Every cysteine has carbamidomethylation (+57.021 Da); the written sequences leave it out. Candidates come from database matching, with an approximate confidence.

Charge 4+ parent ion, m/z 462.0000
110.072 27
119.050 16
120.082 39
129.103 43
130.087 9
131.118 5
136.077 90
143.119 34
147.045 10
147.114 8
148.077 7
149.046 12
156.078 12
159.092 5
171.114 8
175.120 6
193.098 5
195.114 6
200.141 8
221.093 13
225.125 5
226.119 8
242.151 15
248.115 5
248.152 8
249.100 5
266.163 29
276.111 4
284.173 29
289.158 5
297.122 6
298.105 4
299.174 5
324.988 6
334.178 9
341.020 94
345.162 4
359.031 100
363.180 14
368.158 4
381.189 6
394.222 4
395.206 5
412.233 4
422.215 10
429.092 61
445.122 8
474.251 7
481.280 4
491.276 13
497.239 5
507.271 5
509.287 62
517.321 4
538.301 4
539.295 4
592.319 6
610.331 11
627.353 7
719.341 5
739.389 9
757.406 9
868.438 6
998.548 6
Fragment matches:
y(1) +K 147.114
y(2) +H 284.173
y(3) +Q 412.233
y(4) +P 509.287
y(5) +T 610.331
y(6) +F 757.406
y(8) +LQ 998.548
b(2) +YG 221.093
b(3) +I 334.178
b(7) 719.341
y(1)-H2O 129.103
y(1)-NH3 130.087
y(2)-H2O 266.163
y(3)-H2O 394.222
y(3)-NH3 395.206
y(4)-H2O 491.276
y(5)-H2O 592.319
y(6)-H2O 739.389
y(7)-NH3 868.438
a(2) 193.098
GIQ internal 299.174
PQH internal 363.180
immonium H 110.072
immonium F 120.082
immonium Y 136.077
Best match: YGIQADAKLQFTPQHK
Confidence in the match: firm
Elemental formula: C84H129N23O24; Monoisotopic mass: 1843.9581 Da; Protein's organism: Homo sapiens; Precursor neutral mass: 1843.971 Da

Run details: Sample organism: Homo sapiens. The proteins were cleaved with trypsin. MS/MS fragmentation: HCD.